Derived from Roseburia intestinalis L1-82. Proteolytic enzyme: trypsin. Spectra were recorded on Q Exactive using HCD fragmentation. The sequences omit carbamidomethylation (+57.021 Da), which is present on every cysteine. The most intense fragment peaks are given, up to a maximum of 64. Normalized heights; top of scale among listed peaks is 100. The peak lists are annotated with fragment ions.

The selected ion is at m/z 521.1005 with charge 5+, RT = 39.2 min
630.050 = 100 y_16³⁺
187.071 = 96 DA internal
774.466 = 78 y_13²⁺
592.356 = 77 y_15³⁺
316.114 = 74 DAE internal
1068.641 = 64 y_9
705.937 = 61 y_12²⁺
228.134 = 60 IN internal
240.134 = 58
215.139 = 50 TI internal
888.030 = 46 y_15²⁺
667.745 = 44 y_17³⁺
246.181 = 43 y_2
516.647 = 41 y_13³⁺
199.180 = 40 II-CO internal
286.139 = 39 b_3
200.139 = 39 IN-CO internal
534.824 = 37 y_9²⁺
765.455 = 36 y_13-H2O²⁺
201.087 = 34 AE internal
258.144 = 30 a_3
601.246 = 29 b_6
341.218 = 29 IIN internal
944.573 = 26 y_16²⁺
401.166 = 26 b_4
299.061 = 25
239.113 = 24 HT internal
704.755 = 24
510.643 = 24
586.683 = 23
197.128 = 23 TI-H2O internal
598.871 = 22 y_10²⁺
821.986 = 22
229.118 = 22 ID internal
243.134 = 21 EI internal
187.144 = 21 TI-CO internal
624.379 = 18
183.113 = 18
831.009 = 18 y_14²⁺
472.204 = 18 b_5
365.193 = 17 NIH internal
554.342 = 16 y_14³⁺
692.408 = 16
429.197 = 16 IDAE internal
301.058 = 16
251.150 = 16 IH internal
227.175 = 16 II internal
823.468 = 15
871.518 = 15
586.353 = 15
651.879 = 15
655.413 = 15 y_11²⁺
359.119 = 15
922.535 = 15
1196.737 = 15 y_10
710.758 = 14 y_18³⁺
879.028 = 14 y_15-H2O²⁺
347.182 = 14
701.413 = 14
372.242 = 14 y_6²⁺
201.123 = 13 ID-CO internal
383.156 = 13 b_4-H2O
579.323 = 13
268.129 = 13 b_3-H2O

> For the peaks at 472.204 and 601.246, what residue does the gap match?
Gap: 129.042 | Match: glutamate (E) | Residue mass: 129.043

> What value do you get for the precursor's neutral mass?
Mass (neutral) 2600.466 Da, computed as (m/z − 1.00728) × 5.

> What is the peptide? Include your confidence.
DGIDAEIINIHTIKPIDRELVVK
ID confidence: confident